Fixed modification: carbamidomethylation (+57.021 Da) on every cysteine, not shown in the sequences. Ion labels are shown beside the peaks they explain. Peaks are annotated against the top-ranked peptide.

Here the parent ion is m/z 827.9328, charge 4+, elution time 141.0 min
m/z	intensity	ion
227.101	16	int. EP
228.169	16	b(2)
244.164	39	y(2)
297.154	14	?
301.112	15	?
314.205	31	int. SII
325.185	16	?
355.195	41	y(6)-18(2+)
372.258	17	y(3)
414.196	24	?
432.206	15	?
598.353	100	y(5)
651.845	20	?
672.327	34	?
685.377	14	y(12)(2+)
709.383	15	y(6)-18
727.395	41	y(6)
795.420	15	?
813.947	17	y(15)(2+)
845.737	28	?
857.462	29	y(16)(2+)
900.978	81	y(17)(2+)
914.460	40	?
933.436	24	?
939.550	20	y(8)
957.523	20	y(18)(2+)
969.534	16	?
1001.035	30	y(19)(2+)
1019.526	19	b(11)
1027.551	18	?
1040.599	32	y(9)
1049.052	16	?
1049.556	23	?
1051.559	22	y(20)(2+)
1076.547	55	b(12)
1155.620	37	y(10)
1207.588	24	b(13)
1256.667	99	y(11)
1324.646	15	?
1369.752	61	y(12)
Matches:
  KVPAFGGFGSAGMTSISSGSIITDTIVEPEKPK: 99%
Modifications: none
Formula: C147H238N36O48S
Theoretical neutral mass: 3307.7010 Da
Bonds covered: 18 of 32
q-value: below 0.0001
Source protein: Coatomer subunit delta (ARCN1, A0A671UKN7)
Protein's organism: Sparus aurata

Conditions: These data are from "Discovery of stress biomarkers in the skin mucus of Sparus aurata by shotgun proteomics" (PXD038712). Sample origin: Sparus aurata. Experimental condition: material: skin mucus; treatment: hypoxia. Digested with trypsin. Analysis was carried out on Q Exactive.